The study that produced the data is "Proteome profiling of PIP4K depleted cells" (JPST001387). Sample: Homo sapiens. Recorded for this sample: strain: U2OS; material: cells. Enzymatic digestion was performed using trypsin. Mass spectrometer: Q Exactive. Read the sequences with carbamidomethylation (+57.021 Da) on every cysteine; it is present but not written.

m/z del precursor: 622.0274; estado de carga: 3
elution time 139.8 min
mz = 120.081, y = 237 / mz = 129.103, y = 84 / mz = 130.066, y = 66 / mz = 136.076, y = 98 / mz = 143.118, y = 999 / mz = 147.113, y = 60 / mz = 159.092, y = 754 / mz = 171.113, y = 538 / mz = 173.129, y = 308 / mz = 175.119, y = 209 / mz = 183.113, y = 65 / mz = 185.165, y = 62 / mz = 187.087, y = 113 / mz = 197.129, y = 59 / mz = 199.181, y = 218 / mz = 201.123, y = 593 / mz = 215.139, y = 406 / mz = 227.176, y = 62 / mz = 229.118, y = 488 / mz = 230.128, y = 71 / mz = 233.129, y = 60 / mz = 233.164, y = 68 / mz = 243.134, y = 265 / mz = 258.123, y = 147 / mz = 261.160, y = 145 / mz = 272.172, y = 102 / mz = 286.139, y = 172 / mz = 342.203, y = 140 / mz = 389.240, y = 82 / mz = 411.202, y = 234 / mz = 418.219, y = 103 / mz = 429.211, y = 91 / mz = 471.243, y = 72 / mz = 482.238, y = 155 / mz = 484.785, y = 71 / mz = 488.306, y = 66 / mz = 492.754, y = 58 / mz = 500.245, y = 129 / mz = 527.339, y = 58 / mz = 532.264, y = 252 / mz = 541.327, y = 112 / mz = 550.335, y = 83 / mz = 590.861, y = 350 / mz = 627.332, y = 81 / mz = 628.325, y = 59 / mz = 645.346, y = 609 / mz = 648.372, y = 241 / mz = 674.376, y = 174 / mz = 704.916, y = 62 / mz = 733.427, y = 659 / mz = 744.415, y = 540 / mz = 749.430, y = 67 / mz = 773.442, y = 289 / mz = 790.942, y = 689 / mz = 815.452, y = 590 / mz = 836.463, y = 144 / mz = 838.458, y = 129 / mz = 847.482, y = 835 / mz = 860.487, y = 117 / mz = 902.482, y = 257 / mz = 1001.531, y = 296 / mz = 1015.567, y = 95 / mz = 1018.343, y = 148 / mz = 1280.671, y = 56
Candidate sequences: {"AVLDGLDVLLAQEVRPR": 0.99}
Modified residues: none; Precursor mass error: +1.4 ppm; Intensity explained: 36%; Backbone bonds with an ion: 11 of 16; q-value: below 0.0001; Protein match: Melanoma antigen preferentially expressed in tumors (PRAME, P78395); Protein's organism: Homo sapiens; Stretches of unproven order: A1-V2, L10-E13, V14-R15
Peak labels: 143.118 [a2], 847.482 [y15++], 790.942 [y14++], 733.427 [y13++], 171.113 [b2], 590.861 [y10++], 648.372 [y11++], 175.119 [y1], 286.139 [LDG internal], 838.458 [y7-NH3], 541.327 [y9++], 272.172 [y2], 484.785 [y8++], 704.916 [y12++], 527.339 [y4]
Another precursor seems to contribute: ELWAVLNGWR (2+), giving 243.134 [b2], 418.219 [y3], 429.211 [b3], 532.264 [y4], 645.346 [y5], 744.415 [y6], 815.452 [y7], 1001.531 [y8]